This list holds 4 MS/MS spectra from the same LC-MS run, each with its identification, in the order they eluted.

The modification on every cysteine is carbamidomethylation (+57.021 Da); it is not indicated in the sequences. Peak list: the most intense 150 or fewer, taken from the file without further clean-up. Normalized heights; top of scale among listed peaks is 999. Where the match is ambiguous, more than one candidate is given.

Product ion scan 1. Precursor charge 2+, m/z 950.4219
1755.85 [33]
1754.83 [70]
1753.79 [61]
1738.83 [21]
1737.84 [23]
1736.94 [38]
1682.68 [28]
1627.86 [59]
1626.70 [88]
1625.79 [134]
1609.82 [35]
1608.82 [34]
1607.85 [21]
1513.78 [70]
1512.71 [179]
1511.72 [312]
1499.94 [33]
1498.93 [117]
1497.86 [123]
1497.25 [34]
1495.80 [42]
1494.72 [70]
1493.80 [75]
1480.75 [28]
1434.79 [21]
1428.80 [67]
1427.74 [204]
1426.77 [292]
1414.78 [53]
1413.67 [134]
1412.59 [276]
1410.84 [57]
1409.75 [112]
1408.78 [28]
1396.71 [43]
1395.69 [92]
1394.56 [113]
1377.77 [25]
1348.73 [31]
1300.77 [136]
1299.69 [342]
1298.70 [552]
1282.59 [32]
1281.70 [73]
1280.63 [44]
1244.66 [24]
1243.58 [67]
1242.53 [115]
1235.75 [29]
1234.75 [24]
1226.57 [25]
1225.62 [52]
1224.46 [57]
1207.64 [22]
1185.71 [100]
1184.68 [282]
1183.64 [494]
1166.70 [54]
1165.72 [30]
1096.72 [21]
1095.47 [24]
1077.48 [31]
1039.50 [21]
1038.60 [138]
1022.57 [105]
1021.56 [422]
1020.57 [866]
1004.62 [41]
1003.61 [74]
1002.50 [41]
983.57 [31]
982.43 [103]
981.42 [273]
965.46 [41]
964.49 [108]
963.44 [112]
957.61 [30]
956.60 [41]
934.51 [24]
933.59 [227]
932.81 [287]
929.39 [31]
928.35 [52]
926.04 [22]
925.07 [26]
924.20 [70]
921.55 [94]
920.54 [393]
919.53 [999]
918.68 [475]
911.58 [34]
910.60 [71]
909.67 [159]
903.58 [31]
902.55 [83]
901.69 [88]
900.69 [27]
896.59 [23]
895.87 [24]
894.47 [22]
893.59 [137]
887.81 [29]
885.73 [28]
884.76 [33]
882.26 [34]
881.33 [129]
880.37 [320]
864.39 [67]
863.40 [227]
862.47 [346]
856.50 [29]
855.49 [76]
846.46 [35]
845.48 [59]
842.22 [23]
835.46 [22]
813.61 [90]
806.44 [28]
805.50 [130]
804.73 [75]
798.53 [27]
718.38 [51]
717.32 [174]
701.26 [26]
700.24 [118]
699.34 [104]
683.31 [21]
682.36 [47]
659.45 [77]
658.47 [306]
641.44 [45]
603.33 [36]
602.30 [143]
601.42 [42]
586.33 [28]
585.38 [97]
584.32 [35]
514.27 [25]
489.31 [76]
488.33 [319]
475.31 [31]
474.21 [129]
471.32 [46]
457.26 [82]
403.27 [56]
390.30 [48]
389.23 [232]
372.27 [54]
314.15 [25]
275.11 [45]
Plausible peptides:
#1 GGCQAQDYTGGM[Oxidation]GIVNGAK, very strong, 99%
Formula: C76H122N24O29S2
Bond coverage: 16 of 18
Protein's organism: Homo sapiens
Labelled peaks: 275.11 = b(3), 372.27 = y(4)-NH3, 389.23 = y(4), 390.30 = y(4) M+1, 403.27 = b(4), 457.26 = b(5)-NH3, 471.32 = y(5)-NH3, 474.21 = b(5), 475.31 = b(5) M+1, 488.33 = y(5), 489.31 = y(5) M+1, 585.38 = b(6)-NH3, 586.33 = b(6)-NH3 M+1, 601.42 = y(6), 602.30 = b(6), 603.33 = b(6) M+1, 658.47 = y(7), 659.45 = y(7) M+1, 699.34 = b(7)-H2O, 700.24 = b(7)-NH3, 701.26 = b(7)-NH3 M+1, 717.32 = b(7), 718.38 = b(7) M+1, 805.50 = y(8), 806.44 = y(8) M+1, 813.61 = y(16)^2, 845.48 = y(9)-NH3, 846.46 = y(9)-NH3 M+1, 862.47 = y(9), 880.37 = b(8), 881.33 = b(8) M+1, 893.59 = y(17)^2, 919.53 = y(10), 920.54 = y(10) M+1, 963.44 = b(9)-H2O, 981.42 = b(9), 982.43 = b(9) M+1, 1002.50 = y(11)-H2O, 1003.61 = y(11)-NH3, 1004.62 = y(11)-NH3 M+1, 1020.57 = y(11), 1021.56 = y(11) M+1, 1077.48 = b(11)-H2O, 1095.47 = b(11), 1183.64 = y(12), 1184.68 = y(12) M+1, 1224.46 = b(12)-H2O, 1242.53 = b(12), 1243.58 = b(12) M+1, 1280.63 = y(13)-H2O, 1298.70 = y(13), 1299.69 = y(13) M+1, 1394.56 = b(14)-H2O, 1395.69 = b(14)-H2O M+1, 1408.78 = y(14)-H2O, 1409.75 = y(14)-NH3, 1410.84 = y(14)-NH3 M+1, 1412.59 = b(14), 1413.67 = b(14) M+1, 1426.77 = y(14), 1427.74 = y(14) M+1, 1480.75 = y(15)-NH3, 1497.86 = y(15), 1498.93 = y(15) M+1, 1511.72 = b(15), 1512.71 = b(15) M+1, 1625.79 = y(16), 1626.70 = y(16) M+1, 1682.68 = b(17), 1753.79 = b(18), 1754.83 = b(18) M+1

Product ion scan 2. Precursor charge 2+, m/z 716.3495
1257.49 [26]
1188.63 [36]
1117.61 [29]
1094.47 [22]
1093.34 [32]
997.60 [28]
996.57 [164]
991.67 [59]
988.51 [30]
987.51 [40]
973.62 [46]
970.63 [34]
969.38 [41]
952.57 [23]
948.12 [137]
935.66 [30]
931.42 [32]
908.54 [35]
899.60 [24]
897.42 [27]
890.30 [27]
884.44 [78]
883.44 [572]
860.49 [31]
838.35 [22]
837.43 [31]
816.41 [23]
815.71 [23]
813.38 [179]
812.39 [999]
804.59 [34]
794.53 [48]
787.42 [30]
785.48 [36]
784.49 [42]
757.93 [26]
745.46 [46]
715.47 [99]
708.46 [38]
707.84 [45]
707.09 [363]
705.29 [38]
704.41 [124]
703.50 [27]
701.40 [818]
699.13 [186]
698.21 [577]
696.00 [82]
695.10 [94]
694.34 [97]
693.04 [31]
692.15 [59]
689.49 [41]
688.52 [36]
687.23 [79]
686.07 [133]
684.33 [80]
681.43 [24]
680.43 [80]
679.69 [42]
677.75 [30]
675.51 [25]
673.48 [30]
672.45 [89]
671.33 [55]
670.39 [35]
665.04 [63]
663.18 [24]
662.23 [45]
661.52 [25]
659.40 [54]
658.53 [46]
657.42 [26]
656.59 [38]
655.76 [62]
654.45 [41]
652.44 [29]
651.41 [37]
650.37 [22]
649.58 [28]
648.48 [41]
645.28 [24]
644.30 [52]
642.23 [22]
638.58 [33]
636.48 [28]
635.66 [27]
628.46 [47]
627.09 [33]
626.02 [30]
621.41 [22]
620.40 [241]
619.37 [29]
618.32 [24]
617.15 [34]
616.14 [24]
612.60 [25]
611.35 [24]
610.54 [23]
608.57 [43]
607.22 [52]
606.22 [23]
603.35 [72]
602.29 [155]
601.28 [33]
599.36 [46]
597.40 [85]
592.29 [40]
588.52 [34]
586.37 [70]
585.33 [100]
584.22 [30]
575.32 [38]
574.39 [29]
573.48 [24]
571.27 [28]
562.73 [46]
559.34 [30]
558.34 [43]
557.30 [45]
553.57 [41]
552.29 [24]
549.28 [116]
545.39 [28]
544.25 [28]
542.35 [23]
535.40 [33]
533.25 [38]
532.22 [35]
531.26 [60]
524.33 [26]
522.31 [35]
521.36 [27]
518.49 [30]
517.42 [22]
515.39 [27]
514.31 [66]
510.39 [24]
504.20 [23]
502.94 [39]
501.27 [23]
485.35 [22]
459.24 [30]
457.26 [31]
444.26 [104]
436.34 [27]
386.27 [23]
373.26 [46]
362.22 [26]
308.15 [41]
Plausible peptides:
#1 YGSQLAPETFYR, strong, 90%
Formula: C66H94N16O20
Bond coverage: 6 of 11
Protein's organism: Homo sapiens
Labelled peaks: 308.15 = b(3), 485.35 = y(3), 531.26 = b(5)-H2O, 549.28 = b(5), 586.37 = y(4), 597.40 = y(10)-H2O^2, 602.29 = b(6)-H2O, 620.40 = b(6), 621.41 = b(6) M+1, 707.09 = parent-H2O^2, 812.39 = y(6), 813.38 = y(6) M+1, 883.44 = y(7), 884.44 = y(7) M+1, 996.57 = y(8), 997.60 = y(8) M+1

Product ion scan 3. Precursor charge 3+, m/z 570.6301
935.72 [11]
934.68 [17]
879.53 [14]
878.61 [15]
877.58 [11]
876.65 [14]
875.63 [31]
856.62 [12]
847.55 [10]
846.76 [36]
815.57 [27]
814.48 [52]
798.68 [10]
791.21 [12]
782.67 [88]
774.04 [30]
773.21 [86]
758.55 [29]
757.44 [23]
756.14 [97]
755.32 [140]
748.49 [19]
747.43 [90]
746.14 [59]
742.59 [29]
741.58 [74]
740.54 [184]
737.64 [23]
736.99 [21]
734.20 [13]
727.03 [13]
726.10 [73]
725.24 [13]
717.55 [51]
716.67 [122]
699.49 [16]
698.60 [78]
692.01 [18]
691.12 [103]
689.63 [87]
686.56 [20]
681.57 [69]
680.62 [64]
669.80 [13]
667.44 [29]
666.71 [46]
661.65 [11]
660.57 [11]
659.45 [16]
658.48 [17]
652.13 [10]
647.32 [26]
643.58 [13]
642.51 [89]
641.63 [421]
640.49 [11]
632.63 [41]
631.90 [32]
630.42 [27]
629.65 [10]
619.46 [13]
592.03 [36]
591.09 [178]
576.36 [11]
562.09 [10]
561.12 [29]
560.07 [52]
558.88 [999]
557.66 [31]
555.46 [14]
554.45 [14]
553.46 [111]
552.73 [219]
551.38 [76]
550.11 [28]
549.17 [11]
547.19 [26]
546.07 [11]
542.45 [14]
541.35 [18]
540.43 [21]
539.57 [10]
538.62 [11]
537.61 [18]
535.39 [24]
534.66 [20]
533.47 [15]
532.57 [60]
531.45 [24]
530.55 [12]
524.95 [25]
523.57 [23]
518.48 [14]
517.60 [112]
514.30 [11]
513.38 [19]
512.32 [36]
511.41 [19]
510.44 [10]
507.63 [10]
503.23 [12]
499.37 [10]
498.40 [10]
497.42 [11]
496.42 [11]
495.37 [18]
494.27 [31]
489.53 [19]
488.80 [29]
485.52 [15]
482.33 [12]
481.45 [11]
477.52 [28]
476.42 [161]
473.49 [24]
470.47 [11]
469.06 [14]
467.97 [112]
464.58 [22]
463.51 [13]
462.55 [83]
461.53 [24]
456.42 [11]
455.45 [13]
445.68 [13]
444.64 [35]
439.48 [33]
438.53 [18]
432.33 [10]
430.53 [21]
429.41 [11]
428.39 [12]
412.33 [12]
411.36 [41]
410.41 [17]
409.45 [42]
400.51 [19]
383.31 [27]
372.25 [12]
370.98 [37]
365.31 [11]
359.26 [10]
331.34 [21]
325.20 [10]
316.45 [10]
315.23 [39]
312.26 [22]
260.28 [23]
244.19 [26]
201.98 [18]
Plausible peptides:
#1 NSLGGFASTQDTTVALK, very strong, 99%
Formula: C73H120N20O27
Bond coverage: 9 of 16
Protein's organism: Homo sapiens
Labelled peaks: 260.28 = y(2), 315.23 = b(3), 331.34 = y(3), 558.88 = y(11)-H2O^2, 641.63 = y(12)^2, 647.32 = b(7), 747.43 = y(7), 748.49 = y(7) M+1, 755.32 = y(15)^2, 782.67 = b(16)^2, 875.63 = y(8), 876.65 = y(8) M+1

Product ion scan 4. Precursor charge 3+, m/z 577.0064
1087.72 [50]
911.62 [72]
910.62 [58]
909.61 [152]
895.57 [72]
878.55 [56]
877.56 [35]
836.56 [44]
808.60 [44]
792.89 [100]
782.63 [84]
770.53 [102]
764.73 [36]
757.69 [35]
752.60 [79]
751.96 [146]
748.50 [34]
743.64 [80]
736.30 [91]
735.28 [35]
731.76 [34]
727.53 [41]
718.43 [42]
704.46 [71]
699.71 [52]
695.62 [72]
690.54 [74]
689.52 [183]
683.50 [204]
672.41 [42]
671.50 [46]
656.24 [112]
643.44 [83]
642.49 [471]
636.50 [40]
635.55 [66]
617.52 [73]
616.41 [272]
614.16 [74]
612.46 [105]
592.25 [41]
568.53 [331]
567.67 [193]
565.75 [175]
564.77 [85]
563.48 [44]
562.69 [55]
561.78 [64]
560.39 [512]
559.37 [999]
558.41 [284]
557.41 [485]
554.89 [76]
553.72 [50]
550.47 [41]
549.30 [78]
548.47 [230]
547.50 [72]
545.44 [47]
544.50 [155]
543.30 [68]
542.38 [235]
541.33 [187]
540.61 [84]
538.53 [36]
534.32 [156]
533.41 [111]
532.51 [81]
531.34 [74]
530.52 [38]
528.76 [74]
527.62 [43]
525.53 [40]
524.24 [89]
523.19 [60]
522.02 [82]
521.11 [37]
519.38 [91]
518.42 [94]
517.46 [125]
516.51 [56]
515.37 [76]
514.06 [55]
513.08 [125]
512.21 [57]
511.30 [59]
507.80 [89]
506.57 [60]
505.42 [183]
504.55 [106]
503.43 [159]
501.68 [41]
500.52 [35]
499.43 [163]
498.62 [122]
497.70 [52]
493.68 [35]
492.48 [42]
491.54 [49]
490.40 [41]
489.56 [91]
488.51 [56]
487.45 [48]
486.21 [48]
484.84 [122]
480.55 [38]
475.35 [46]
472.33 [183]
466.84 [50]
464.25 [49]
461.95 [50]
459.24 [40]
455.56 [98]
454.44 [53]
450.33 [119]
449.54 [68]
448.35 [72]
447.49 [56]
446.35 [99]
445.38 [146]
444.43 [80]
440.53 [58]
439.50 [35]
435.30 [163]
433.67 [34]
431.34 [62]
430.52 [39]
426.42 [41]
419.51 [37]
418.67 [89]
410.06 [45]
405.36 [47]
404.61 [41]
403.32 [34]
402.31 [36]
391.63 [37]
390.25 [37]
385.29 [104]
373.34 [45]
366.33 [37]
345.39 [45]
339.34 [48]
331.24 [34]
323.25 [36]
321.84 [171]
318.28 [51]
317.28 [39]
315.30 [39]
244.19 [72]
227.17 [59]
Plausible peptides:
#1 ILLYISQQQPVTVAR, very strong, 99%
Formula: C79H133N21O22
Bond coverage: 6 of 14
Protein's organism: Homo sapiens
Labelled peaks: 227.17 = b(2), 321.84 = y(6)^2, 345.39 = y(3), 503.43 = b(4), 544.50 = b(9)^2, 557.41 = y(10)^2, 616.41 = b(5), 617.52 = b(5) M+1, 642.49 = y(6), 643.44 = y(6) M+1, 751.96 = y(13)^2, 770.53 = y(7), 1087.72 = b(9)

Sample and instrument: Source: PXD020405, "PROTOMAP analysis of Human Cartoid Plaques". The sample was sourced from Homo sapiens. The study compares the proteome of ruptured (ulcerated) regions of human carotid atherosclerotic plaques with stable plaque tissue from the same specimens, using the PROTOMAP approach. Protease: trypsin. The experiment used CID for fragmentation. Fragment masses are of low resolution, good to about 0.5 m/z.